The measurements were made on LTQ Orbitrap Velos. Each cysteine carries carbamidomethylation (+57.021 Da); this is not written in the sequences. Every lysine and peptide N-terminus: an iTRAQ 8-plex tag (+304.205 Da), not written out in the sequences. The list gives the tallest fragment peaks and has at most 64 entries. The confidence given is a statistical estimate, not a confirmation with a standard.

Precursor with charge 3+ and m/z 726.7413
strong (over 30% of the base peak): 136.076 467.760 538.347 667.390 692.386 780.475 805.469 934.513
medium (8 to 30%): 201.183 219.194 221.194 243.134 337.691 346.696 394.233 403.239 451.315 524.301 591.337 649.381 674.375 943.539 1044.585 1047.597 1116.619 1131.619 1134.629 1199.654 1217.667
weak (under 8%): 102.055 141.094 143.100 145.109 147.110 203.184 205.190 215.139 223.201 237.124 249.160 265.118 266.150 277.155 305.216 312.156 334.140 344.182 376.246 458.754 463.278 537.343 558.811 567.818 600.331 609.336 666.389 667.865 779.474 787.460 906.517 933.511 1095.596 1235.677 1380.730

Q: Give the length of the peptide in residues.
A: It has 14 residues.

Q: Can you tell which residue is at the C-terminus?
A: K (lysine).

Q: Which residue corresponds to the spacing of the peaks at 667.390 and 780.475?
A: The gap equals 113.085 and corresponds to leucine or isoleucine (L/I), which has a residue mass of 113.084.

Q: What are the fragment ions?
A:
m/z 102.055: E immonium
m/z 136.076: Y immonium
m/z 215.139: int(TL)
m/z 237.124: int(TY-CO)
m/z 243.134: int(LE)
m/z 249.160: int(YL-CO)
m/z 265.118: int(TY)
m/z 277.155: int(YL)
m/z 305.216: cleaved tag
m/z 344.182: int(TLE)
m/z 376.246: b1
m/z 451.315: y1
m/z 463.278: b2
m/z 538.347: y2
m/z 591.337: b3
m/z 649.381: y3-H2O
m/z 667.390: y3
m/z 674.375: b4-H2O
m/z 692.386: b4
m/z 780.475: y4
m/z 787.460: b5-H2O
m/z 805.469: b5
m/z 906.517: a6
m/z 934.513: b6
m/z 943.539: y5
m/z 1044.585: y6
m/z 1047.597: b7
m/z 1116.619: b8-H2O
m/z 1131.619: y7
m/z 1134.629: b8
m/z 1217.667: b9-H2O
m/z 1235.677: b9
m/z 1380.730: b10-H2O

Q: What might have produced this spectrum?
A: ASQTLELSTYLESK
Probability correct: 0.99
Could also be: nothing close